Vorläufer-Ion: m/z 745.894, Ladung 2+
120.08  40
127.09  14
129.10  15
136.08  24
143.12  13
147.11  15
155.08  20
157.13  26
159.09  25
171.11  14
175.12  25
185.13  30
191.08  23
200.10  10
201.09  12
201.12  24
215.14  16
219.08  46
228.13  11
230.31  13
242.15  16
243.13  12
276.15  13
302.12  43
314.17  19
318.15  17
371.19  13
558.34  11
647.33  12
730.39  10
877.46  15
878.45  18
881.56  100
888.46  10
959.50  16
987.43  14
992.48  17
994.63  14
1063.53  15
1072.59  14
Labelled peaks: 129.10 [y1-H2O] | 147.11 [y1] | 155.08 [b2-CH4SO] | 191.08 [a2] | 219.08 [b2] | 276.15 [y2] | 302.12 [b3-H2O] | 371.19 [internal QLE] | 647.33 [y5] | 888.46 [y7] | 959.50 [y8] | 1072.59 [y9]
Peptide candidates:
1. M[Oxidation]ATVLAQLEEIEK - 0.99
Modifications: oxidation on M1
Formula: C64H111N15O23S
Monoisotopic mass: 1489.7698 Da
Intensity explained: 29%
Bond coverage: 7 of 12
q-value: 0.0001
Precursor neutral mass: 1489.773 Da

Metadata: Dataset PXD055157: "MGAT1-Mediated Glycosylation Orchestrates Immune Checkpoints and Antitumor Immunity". Origin (species): Homo sapiens. Sample conditions: strain: MDA-MB-468; material: cell lysate; extract: anti-Flag immunopurification, on-bead digest. Protease: trypsin. Mass spectrometer Q Exactive Plus, fragmentation HCD.